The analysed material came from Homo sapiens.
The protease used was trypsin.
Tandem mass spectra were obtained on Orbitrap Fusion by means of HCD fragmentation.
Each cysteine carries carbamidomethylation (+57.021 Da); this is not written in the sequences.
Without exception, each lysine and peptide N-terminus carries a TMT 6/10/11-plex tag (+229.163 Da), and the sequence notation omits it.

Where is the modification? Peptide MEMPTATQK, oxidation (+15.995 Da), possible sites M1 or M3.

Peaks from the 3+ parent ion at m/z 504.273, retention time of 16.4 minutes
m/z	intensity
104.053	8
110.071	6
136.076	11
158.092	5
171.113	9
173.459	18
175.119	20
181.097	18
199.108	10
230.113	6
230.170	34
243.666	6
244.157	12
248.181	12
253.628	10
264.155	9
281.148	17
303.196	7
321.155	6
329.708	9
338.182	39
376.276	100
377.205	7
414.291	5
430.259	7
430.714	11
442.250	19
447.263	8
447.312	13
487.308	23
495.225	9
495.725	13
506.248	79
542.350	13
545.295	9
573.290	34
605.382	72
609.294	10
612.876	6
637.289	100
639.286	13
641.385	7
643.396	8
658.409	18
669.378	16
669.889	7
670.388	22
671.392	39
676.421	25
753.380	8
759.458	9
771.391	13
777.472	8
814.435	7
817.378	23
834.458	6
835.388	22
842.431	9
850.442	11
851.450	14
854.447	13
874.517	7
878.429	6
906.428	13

M1 is the site: M[Oxidation]EMPTATQK. With the modification on M1 there is a fit to b(1) at 377.205 and b(2) at 506.248; with it on M3 there is not.

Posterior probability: 99%
Annotated peaks:
- y(1), 376.276
- y(3), 605.382
- y(3)++, 303.196
- y(4), 676.421
- y(5), 777.472
- y(6), 874.517
- b(1), 377.205
- b(2), 506.248
- b(3), 637.289
- b(5), 835.388
- b(6), 906.428
- y(2)-NH3, 487.308
- y(2)-NH3++, 244.157
- y(4)-H2O, 658.409
- y(4)-H2O++, 329.708
- y(5)-H2O, 759.458
- b(2)-CH4SO, 442.250
- b(3)-CH4SO, 573.290
- b(5)-CH4SO, 771.391
- b(5)-H2O, 817.378
- b(6)-CH4SO, 842.431
- a(3), 609.294
- a(6), 878.429
- int PT-CO, 171.113
- int PT-H2O, 181.097
- int PT, 199.108
- int TQ, 230.113
- imm M, 104.053
- cleaved tag, 230.170